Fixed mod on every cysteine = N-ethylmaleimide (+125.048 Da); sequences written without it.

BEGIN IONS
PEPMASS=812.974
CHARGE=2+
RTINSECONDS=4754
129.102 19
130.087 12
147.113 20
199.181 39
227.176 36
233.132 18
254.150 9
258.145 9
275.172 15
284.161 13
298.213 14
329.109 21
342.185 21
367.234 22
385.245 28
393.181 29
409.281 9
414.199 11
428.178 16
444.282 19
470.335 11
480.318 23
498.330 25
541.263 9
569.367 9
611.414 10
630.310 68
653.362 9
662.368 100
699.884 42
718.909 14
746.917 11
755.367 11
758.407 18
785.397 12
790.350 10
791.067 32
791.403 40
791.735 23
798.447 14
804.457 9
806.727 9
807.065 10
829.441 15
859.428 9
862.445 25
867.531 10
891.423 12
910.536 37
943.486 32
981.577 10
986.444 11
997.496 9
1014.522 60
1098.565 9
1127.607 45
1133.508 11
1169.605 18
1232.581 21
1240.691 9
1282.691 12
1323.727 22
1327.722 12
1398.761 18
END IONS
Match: LIASLLANAKPQ(deam)EQK
Reliability: favoured
Lower-ranked matches: LIASLLANAKPQEQ(deam)K, outside chance
Source protein: Polyadenylate-binding protein (pAbp, P21187)
Position in protein: 555-569
Taxon: Drosophila melanogaster
Fragment annotation (best match): 630.31 [y5+] | 1014.52 [y9+] | 1127.61 [y10+] | 699.88 [y13++] | 199.18 [a2+] | 227.18 [b2+] | 943.49 [y8+] | 385.25 [b4+] | 498.33 [b5+] | 480.32 [b5-H2O+] | 367.23 [b4-H2O+] | 147.11 [y1+] | 129.10 [y1-H2O+] | 1398.76 [y13+] | 758.41 [y6+] | 829.44 [y7+] | 275.17 [y2+] | 298.21 [b3+] | 1327.72 [y12+] | 130.09 [y1-NH3+] | 470.34 [a5+] | 611.41 [b6+] | 867.53 [b9+] | 997.50 [y9-NH3+] | 804.46 [prec-NH3++] | 258.15 [y2-NH3+] | 1240.69 [y11+]

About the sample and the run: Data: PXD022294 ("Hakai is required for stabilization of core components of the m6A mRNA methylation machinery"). The material is from Drosophila melanogaster. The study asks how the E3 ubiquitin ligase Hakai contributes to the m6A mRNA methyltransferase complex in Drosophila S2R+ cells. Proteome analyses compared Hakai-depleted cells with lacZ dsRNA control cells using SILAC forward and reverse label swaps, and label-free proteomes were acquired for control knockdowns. The sample: strain: S2R+; material: cells; silac mix: Hakai knockdown (heavy) vs lacZ control knockdown (light), forward. Digested with trypsin. Which instrument and fragmentation? Q Exactive Plus and HCD.